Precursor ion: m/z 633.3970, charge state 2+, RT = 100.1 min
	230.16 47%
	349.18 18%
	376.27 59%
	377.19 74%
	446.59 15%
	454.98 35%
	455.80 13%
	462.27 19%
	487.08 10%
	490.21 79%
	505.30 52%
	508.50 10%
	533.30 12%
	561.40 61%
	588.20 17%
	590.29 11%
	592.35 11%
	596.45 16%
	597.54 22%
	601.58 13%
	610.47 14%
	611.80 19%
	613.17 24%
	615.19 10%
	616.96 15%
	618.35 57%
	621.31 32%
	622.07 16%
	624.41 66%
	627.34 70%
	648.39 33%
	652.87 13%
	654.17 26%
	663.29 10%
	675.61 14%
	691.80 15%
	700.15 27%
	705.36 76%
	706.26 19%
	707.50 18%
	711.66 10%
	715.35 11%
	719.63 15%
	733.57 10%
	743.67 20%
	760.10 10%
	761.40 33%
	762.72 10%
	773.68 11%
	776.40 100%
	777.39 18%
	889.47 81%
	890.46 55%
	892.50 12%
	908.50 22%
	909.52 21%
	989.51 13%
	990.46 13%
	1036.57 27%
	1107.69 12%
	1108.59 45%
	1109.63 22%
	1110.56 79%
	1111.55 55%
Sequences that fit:
1) [+229.1629]-FIASIEK[+229.1629] [99%]
Error: -0.2 ppm; Matched intensity: 46%; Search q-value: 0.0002; Protein: Nesprin-2 (SYNE2, Q8WXH0); Protein's organism: Homo sapiens; Order taken from the database: none
Annotated peaks: [(376.27, "y(1)"), (505.30, "y(2)"), (618.35, "y(3)"), (705.36, "y(4)"), (776.40, "y(5)"), (889.47, "y(6)"), (377.19, "b(1)"), (490.21, "b(2)"), (561.40, "b(3)"), (648.39, "b(4)"), (761.40, "b(5)"), (349.18, "a(1)"), (462.27, "a(2)"), (533.30, "a(3)"), (624.41, "p-H2O++"), (706.26, "y(4) isotope"), (777.39, "y(5) isotope")]

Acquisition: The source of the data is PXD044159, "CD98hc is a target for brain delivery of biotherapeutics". Derived from Homo sapiens. Proteolysis was carried out with trypsin. Fragmentation by CID; spectra measured on Orbitrap Fusion. Fragment m/z values are accurate only to about 0.5.